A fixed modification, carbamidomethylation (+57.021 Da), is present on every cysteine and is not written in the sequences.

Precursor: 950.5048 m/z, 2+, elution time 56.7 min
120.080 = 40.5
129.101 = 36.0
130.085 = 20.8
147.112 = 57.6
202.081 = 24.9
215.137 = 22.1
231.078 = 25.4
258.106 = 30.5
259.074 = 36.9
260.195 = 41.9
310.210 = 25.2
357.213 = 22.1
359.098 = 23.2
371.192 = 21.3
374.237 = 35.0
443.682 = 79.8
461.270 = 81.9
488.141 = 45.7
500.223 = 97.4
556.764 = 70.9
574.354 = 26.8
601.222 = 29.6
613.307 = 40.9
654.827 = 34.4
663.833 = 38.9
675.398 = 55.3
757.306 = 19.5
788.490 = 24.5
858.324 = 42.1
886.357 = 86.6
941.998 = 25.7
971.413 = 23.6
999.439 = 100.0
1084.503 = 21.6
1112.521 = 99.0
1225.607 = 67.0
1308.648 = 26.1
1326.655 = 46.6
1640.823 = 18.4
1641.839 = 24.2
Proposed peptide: M[Oxidation]E[Dehydrated]QEIQELLITISNIK (fairly confident, 85%)
PTMs: oxidation on M1 and dehydration on E2
Chemical formula: C83H142N20O28S
Calculated mass: 1899.0023 Da
Matched intensity: 63%
Bonds covered: 10 of 15
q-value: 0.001
Neutral mass: 1898.995 Da
Peak annotations:
120.080 = 40.5 none
129.101 = 36.0 y1-H2O
130.085 = 20.8 y1-NH3
147.112 = 57.6 y1
202.081 = 24.9 int SN
215.137 = 22.1 int IT
231.078 = 25.4 a2
258.106 = 30.5 int QE
259.074 = 36.9 b2
260.195 = 41.9 y2
310.210 = 25.2 none
357.213 = 22.1 y3-NH3
359.098 = 23.2 none
371.192 = 21.3 int QEI
374.237 = 35.0 y3
443.682 = 79.8 none
461.270 = 81.9 y4
488.141 = 45.7 none
500.223 = 97.4 none
556.764 = 70.9 none
574.354 = 26.8 y5
601.222 = 29.6 none
613.307 = 40.9 none
654.827 = 34.4 none
663.833 = 38.9 none
675.398 = 55.3 y6
757.306 = 19.5 none
788.490 = 24.5 y7
858.324 = 42.1 none
886.357 = 86.6 b7
941.998 = 25.7 prec-NH3^2
971.413 = 23.6 none
999.439 = 100.0 b8
1084.503 = 21.6 none
1112.521 = 99.0 b9
1225.607 = 67.0 b10
1308.648 = 26.1 b11-H2O
1326.655 = 46.6 b11
1640.823 = 18.4 b14
1641.839 = 24.2 b14 13C

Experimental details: Proteins were subjected to digestion with trypsin. The measurements used Orbitrap Exploris 480 as the mass spectrometer and HCD for fragmentation.